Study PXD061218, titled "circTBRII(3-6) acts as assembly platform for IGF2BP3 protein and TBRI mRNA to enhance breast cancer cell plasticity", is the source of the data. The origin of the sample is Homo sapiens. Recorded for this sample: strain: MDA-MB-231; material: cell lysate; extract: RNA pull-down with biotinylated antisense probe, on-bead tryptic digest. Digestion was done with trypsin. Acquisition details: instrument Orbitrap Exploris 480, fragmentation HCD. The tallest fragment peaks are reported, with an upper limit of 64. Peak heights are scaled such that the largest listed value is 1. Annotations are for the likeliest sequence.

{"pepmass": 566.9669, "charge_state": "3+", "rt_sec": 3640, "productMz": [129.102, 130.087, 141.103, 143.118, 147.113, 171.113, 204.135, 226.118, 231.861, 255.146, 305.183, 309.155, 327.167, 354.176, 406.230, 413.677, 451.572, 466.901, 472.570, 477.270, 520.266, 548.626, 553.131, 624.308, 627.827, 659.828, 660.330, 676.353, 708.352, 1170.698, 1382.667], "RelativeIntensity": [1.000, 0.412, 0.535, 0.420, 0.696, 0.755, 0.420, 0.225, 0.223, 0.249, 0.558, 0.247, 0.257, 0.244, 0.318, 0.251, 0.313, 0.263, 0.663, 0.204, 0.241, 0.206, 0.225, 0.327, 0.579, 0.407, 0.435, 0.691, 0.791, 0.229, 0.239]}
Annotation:
y1-H2O 129.102
y14++ 708.352
b2 171.113
y1 147.113
y14-CH4SO++ 676.353
y14+++ 472.570
y13-CH4SO++ 627.827
y3 305.183
y13++ isotope 660.330
a2 143.118
y2 204.135
y1-NH3 130.087
y13++ 659.828
y12++ 624.308
y4 406.230
internal-PAGT 327.167
internal-PAG 226.118
y5 477.270
Shortlist:
* GLIPAGTQHSM[Oxidation]IATTGK (99%)
Modified residues: oxidation on M11
Precursor mass error: +1.1 ppm
Share of listed intensity explained: 73%
Order not fixed by the main ion series: G1-L2, G6-I12